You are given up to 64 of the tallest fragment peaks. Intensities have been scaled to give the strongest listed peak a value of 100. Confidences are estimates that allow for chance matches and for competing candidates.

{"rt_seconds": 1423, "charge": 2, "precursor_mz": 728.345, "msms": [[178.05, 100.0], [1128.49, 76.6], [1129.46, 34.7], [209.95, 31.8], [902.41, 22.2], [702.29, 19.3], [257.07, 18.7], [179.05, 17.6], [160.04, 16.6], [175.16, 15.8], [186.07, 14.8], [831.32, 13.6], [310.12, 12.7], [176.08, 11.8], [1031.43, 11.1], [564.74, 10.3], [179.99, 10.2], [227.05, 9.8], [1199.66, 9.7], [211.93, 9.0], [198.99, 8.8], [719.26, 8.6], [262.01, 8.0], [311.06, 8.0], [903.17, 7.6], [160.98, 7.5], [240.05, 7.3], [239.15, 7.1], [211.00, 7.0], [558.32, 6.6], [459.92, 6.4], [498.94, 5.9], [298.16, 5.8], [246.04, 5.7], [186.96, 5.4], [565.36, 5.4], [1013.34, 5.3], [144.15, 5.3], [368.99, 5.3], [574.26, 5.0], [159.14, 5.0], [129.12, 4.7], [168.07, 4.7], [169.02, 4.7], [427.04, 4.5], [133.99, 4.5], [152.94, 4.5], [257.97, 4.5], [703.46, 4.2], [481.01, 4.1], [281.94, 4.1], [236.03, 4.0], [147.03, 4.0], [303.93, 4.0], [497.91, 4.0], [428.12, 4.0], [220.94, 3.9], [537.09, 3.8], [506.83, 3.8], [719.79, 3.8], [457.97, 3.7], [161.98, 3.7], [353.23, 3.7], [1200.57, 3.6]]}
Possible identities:
1. QGAAPEAEGAGVQDR (99%)
Mods: none
Cleavages seen: 9 of 14
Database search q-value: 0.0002
Residues the ladder does not order: Q1-G2, G9-A10, G11-D14
Assignments: 175.16: y1, 574.26: y5, 702.29: y7, 831.32: y8, 902.41: y9, 1031.43: y10, 1128.49: y11, 564.74: y11^2+, 1199.66: y12, 186.07: b2, 257.07: b3, 1013.34: y10-H2O, 168.07: b2-H2O, 239.15: b3-H2O, 240.05: b3-NH3, 310.12: b4-H2O, 719.26: prec-H2O^2+, 703.46: y7 isotope, 1129.46: y11 isotope, 1200.57: y12 isotope

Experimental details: The peptides result from digestion with trypsin. Fragmentation = HCD. Low-resolution MS/MS; allow 0.5 m/z on fragment masses.